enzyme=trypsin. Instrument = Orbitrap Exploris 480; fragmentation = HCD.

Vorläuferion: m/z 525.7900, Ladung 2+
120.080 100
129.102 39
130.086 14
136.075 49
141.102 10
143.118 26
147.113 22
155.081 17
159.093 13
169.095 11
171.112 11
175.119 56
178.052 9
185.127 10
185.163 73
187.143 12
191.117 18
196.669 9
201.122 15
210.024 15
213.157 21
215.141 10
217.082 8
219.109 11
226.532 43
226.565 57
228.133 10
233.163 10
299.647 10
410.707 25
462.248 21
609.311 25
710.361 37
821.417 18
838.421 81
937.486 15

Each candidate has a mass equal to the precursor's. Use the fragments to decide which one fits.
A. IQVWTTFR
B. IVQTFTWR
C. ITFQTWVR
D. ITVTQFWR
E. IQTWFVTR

B, which is IVQTFTWR.

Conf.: firm
Peak assignments: 120.080 -> immonium F; 838.421 -> y6; 185.163 -> a2; 175.119 -> y1; 710.361 -> y5; 410.707 -> y6-H2O++; 609.311 -> y4; 462.248 -> y3; 213.157 -> b2; 937.486 -> y7; 159.093 -> immonium W; 228.133 -> int. VQ